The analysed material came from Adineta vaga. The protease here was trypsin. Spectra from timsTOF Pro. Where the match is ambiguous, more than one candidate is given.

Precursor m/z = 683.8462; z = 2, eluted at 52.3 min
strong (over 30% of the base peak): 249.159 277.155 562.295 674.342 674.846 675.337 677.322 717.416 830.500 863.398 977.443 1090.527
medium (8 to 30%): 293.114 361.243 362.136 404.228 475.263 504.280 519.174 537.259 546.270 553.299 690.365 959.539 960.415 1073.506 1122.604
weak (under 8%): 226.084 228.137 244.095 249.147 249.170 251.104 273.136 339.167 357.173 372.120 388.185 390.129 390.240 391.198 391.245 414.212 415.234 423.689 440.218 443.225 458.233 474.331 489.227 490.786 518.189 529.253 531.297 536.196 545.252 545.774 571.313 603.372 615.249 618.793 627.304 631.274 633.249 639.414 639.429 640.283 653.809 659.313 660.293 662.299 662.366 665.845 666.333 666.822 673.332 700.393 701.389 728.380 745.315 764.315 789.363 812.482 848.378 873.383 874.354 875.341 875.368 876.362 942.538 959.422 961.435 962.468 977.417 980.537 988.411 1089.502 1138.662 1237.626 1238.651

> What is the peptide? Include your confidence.
LYINWDSAGTAR (0.99)

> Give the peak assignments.
977.443 y9; 677.322 y7; 863.398 y8; 562.295 y6; 675.337 prec-NH3++; 1090.527 y10; 674.846 prec-H2O++; 277.155 b2; 249.159 a2; 404.228 y4; 960.415 y9-NH3; 475.263 y5; 504.280 b4; 1073.506 y10-NH3; 537.259 y10-NH3++; 690.365 b5; 662.366 a5; 618.793 y11-NH3++; 545.774 y10++; 273.136 y6-NH3++; 627.304 y11++; 391.198 int. YIN; 390.240 b3; 959.422 y9-H2O; 458.233 y5-NH3; 414.212 int. INW; 423.689 y8-NH3++; 339.167 y7++; 660.293 y7-NH3; 673.332 b5-NH3; 659.313 y7-H2O; 489.227 y9++

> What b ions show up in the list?
b2, b3, b4 and b5.

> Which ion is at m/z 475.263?
The peak at m/z 475.263 is the ion y5, which here means the last 5 residues (AGTAR), charge 1+.

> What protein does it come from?
Uncharacterized protein (EDS130_LOCUS8150, A0A813X913, Adineta ricciae), residues 302 to 313 (other genes whose proteins hold it: 8).

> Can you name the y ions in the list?
y4, y5, y6, y7, y8, y9, y10 and y11.